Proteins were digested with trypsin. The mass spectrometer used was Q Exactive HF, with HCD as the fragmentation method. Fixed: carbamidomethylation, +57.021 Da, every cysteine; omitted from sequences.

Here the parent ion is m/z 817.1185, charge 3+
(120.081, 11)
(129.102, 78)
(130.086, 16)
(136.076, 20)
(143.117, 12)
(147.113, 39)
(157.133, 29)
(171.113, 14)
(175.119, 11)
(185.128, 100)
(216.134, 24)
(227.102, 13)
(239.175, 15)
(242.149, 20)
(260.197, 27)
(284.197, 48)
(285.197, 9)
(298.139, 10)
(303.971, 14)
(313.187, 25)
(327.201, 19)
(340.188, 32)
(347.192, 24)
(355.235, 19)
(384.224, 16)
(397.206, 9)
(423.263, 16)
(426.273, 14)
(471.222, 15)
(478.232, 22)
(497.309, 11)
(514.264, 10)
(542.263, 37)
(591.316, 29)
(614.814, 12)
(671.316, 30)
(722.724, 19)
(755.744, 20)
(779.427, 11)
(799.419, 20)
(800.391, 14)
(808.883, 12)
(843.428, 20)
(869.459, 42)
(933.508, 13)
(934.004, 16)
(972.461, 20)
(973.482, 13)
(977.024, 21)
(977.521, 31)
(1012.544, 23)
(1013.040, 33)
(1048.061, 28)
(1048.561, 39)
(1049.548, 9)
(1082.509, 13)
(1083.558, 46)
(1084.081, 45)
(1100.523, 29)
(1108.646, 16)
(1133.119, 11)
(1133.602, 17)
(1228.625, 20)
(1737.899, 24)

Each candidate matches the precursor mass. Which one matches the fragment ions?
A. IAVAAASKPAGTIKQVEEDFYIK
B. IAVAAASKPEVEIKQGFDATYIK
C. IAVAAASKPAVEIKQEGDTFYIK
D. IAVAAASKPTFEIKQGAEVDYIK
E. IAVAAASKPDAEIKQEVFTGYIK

Chosen: C (IAVAAASKPAVEIKQEGDTFYIK).

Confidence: firm, 99%
Peaks accounted for: 120.081 imm. F; 129.102 y1-H2O; 130.086 y1-NH3; 136.076 imm. Y; 143.117 int AV-CO; 147.113 y1; 157.133 a2; 171.113 int AV; 185.128 b2; 216.134 int SK; 242.149 int AVA; 260.197 y2; 284.197 b3; 313.187 int SKP; 355.235 b4; 384.224 int ASKP; 397.206 int PAVE; 423.263 y3; 426.273 b5; 478.232 y8-NH3 2+; 497.309 b6; 542.263 y9-NH3 2+; 614.814 y10 2+; 722.724 y20 3+; 755.744 y21 3+; 779.427 y22 3+; 843.428 y7; 869.459 y15 2+; 933.508 y16 2+; 934.004 y16 2+ isotope; 972.461 y8; 977.024 y17 2+; 977.521 y17 2+ isotope; 1012.544 y18 2+; 1013.040 y18 2+ isotope; 1048.061 y19 2+; 1048.561 y19 2+ isotope; 1082.509 y9-H2O; 1100.523 y9; 1108.646 b12; 1133.119 y21 2+; 1228.625 y10; 1737.899 y15